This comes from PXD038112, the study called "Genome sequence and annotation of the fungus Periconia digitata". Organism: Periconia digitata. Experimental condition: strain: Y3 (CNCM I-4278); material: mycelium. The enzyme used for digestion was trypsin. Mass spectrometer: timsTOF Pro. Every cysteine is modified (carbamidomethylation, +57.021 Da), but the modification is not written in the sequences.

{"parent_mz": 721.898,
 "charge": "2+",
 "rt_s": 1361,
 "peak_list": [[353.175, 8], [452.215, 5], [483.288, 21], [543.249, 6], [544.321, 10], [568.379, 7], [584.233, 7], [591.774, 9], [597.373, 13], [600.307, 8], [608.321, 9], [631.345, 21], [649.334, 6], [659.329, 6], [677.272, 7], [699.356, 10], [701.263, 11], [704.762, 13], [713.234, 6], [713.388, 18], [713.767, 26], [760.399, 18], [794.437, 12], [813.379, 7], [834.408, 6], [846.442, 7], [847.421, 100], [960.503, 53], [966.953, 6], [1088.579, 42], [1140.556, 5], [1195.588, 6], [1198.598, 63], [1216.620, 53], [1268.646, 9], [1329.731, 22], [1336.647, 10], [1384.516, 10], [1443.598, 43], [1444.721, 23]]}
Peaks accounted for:
m/z 544.321: y5+
m/z 631.345: y6+ +S
m/z 760.399: y7+ +E
m/z 847.421: y8+ +S
m/z 960.503: y9+ +L
m/z 1088.579: y10+ +Q
m/z 1216.620: y11+ +Q
m/z 1329.731: y12+ +I
m/z 483.288: b4+
m/z 1198.598: y11-H2O+
m/z 600.307: y11-NH3++
m/z 794.437: b7-H2O+
m/z 713.388: precursor-NH3++
Peptide candidates:
  LIQQLSESQGALR (high, 99%)
Monoisotopic mass: 1441.7889 Da | Bond coverage: 8 of 12 | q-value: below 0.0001